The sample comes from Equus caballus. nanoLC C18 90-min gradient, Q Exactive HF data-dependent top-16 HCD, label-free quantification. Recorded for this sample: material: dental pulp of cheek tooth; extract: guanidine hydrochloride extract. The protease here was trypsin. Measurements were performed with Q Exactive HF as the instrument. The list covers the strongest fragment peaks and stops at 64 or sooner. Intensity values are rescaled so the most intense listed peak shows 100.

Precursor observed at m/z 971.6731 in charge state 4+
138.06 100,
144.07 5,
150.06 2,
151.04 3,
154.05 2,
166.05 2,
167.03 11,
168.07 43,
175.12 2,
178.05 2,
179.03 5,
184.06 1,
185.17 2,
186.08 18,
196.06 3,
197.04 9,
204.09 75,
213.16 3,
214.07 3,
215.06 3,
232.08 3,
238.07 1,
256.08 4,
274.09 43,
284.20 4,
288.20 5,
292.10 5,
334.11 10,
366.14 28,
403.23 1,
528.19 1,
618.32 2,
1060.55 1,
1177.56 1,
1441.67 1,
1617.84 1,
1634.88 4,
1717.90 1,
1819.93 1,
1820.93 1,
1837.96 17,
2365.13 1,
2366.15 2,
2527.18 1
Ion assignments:
* 138.06 = ox HexNAc fragment
* 204.09 = ox HexNAc
* 274.09 = ox NeuAc-H2O
* 168.07 = ox HexNAc-2H2O
* 366.14 = ox HexHexNAc
* 186.08 = ox HexNAc-H2O
* 1837.96 = Y1
* 292.10 = ox NeuAc
* 144.07 = ox HexNAc fragment
* 288.20 = y2
* 284.20 = b3
* 1634.88 = Y0
* 213.16 = b2
* 2366.15 = Y4 isotope
* 175.12 = y1
* 618.32 = y5
* 185.17 = a2
* 528.19 = ox Hex2HexNAc
* 2365.13 = Y4
* 403.23 = y3
* 2527.18 = Y5
Possible identities:
1. VLAITYLNESQDLR, glycosylated (about 2247 Da of glycan, composition uncertain), taking the precursor as the M+2 isotope peak (90%)